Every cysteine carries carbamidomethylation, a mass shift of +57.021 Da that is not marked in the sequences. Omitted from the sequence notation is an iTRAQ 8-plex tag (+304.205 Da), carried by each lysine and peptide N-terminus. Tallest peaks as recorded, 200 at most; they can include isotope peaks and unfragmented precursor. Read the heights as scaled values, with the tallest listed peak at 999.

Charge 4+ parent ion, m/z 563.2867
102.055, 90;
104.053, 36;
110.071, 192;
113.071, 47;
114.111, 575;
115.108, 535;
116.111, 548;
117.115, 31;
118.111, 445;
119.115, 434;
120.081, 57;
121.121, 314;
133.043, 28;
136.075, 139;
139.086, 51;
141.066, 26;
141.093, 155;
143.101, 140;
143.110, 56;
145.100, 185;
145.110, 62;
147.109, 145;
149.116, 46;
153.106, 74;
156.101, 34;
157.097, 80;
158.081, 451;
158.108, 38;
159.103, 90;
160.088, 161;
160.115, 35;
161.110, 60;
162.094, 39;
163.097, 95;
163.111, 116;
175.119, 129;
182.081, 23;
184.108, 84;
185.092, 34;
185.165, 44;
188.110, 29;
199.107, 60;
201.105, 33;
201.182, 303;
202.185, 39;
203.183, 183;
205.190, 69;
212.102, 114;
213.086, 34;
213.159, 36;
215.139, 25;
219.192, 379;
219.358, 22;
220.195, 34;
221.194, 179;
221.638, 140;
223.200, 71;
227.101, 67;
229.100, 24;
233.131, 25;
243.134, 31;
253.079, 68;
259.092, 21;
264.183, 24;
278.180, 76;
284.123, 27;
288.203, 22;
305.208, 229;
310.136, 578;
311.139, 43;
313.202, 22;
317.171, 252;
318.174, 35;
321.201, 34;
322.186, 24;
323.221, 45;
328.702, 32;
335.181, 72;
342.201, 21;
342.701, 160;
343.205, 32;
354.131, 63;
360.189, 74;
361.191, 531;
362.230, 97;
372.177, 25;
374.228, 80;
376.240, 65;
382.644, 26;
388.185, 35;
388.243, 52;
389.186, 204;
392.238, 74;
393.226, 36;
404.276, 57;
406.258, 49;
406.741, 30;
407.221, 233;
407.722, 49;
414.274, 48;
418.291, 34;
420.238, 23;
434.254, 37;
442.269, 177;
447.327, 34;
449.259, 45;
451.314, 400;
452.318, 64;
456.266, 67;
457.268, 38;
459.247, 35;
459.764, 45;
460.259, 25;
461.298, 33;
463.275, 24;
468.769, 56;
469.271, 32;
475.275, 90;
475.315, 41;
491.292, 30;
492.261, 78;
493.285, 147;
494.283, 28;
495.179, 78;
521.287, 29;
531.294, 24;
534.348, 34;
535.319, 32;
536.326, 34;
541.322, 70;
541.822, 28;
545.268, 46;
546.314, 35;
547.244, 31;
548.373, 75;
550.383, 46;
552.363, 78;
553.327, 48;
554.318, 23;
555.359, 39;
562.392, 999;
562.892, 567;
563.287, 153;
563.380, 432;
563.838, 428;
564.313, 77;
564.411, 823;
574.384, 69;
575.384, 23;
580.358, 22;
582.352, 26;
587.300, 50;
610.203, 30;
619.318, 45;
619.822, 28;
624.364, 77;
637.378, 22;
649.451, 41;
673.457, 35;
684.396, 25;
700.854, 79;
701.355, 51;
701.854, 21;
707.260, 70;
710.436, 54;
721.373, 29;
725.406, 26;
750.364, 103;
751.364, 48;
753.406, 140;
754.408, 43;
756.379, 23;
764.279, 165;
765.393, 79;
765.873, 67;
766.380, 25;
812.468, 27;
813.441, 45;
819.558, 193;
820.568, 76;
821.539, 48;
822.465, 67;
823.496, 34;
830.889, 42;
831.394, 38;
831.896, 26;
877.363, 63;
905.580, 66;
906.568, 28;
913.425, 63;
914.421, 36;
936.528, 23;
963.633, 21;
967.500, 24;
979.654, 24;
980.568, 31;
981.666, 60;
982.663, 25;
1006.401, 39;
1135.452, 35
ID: STPMEYNRPGACMK
Confidence: 0.90
Molecular formula: C81[13C]14H156N26[15N]2O28S3 | Calculated monoisotopic mass: 2249.1216 Da | Precursor error: -1.8 ppm | Bond coverage: 10 of 13 | Source protein: Beta-glucuronidase (C7M84_000858, A0A3R7SXU2) | Species: Penaeus vannamei | Neutral mass: 2249.118 Da | Specificity: one end was not made by the enzyme
Interpreted peaks: {"451.314": "y1+", "582.352": "y2+", "813.441": "y4+", "407.221": "y4++", "967.500": "y6+", "619.318": "y8++", "700.854": "y9++", "765.393": "y10++", "830.889": "y11++", "392.238": "b1+", "493.285": "b2+", "721.373": "b4+", "756.379": "y10-H2O++", "475.275": "b2-H2O+", "102.055": "immonium E", "104.053": "immonium M", "133.043": "immonium C(cam)", "136.075": "immonium Y", "305.208": "tag ion", "114.111": "reporter ion", "115.108": "reporter ion", "116.111": "reporter ion", "117.115": "reporter ion", "118.111": "reporter ion", "119.115": "reporter ion", "121.121": "reporter ion", "407.722": "y4++ isotope", "452.318": "y1+ isotope", "494.283": "b2+ isotope", "619.822": "y8++ isotope", "701.355": "y9++ isotope", "701.854": "y9++ 2nd isotope", "831.394": "y11++ isotope", "831.896": "y11++ 2nd isotope"}

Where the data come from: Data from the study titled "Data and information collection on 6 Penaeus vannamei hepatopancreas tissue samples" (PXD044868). organism=Penaeus vannamei. Sample details: material: hepatopancreas; treatment: white spot syndrome virus infection; time: 12 h post infection. Enzyme: trypsin. The instrument was Q Exactive HF.